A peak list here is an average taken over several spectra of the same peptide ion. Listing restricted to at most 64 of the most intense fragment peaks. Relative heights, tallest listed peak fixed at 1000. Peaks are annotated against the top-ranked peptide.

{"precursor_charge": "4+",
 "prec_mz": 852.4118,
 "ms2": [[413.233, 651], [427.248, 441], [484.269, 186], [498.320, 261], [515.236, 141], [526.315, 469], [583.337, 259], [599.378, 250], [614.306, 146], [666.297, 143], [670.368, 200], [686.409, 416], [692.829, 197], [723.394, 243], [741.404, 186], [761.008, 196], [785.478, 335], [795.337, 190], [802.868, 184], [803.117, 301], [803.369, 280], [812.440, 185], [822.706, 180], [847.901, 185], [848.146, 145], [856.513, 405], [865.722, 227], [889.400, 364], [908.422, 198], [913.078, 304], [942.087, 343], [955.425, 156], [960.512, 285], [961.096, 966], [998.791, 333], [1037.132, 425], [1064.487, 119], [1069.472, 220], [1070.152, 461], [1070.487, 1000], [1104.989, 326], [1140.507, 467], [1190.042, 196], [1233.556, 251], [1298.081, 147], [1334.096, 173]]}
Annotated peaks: 666.297: y5, 795.337: y6 +E, 908.422: y7 +I, 692.829: y11²⁺, 1069.472: y18²⁺, 1104.989: y19²⁺ +A, 1140.507: y20²⁺ +A, 1190.042: y21²⁺ +V, 1233.556: y22²⁺ +S, 822.706: y22³⁺, 1298.081: y23²⁺ +E, 865.722: y23³⁺, 889.400: y24³⁺ +A, 913.078: y25³⁺ +A, 942.087: y26³⁺ +S, 961.096: y27³⁺ +G, 998.791: y28³⁺ +L, 1037.132: y29³⁺ +D, 1070.152: y30³⁺ +V, 802.868: y30⁴⁺, 413.233: b4, 526.315: b5 +L, 583.337: b6 +G, 670.368: b7 +S, 741.404: b8 +A, 812.440: b9 +A, 723.394: b8-H2O, 498.320: a5, 847.901: precursor-H2O⁴⁺, 848.146: precursor-NH3⁴⁺, 427.248: VVDL internal, 803.117: y30⁴⁺ isotope, 803.369: y30⁴⁺ 2nd isotope, 1070.487: y30³⁺ isotope
Putative IDs:
* VVVDLGSAAESVAADEEAHATPLHEIESLC(cam)MR (99%)
Mods: carbamidomethylation on C30
Formula: C143H232N40O52S2
Calculated mass: 3405.6181 Da
Share of listed intensity explained: 80%
Order not shown by the fragments: D15-T21, P22-E25, S28-R32

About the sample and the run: The sample was taken from Zea mays. Which fragmentation method? CID.